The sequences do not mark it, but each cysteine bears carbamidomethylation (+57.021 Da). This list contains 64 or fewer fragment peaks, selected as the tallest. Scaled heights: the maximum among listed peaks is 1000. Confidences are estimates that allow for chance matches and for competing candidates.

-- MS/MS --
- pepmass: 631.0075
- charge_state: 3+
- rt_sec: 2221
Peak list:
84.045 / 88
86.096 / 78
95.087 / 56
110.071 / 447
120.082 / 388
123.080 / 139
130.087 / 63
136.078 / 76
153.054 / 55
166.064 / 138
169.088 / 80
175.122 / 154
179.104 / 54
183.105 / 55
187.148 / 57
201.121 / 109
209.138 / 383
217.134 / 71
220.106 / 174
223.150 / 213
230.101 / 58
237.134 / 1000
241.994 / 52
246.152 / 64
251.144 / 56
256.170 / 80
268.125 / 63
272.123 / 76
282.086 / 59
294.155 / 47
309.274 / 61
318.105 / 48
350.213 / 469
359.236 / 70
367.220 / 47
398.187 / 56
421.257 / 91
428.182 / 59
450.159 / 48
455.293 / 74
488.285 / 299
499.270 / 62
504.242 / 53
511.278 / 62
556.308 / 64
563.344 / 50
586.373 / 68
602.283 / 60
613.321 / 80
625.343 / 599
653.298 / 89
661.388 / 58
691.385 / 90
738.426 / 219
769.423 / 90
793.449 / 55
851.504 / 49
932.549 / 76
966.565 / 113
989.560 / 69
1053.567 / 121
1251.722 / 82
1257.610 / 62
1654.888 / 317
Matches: {"VHIAAAAGFSDIIHELAR": "very high"}
Formula: C85H135N25O24
Matched intensity: 59%
Backbone bonds with an ion: 12 of 17
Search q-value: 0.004
Organism: Homo sapiens
Peptide ends: one end was not made by the enzyme
Annotation: 84.05 = imm E-18, 86.10 = imm L/I, 110.07 = imm H, 120.08 = imm F, 175.12 = y1, 209.14 = a2, 237.13 = b2, 246.15 = y2, 350.21 = b3, 359.24 = y3, 421.26 = b4, 488.29 = y4, 625.34 = y5, 691.39 = b8, 738.43 = y6, 851.50 = y7, 1053.57 = y9, 1654.89 = y16

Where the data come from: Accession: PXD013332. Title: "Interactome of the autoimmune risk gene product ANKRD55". The sample comes from Homo sapiens. The sample: strain: HEK293; material: cells; genotype: overexpression of FLAG-ANKRD55 isoform 001; extract: total protein extract, FLAG immunoprecipitate; method: nanoLC-MS/MS, LTQ Orbitrap XL, DDA CID. The digesting enzyme was trypsin. Spectra were acquired by CID fragmentation.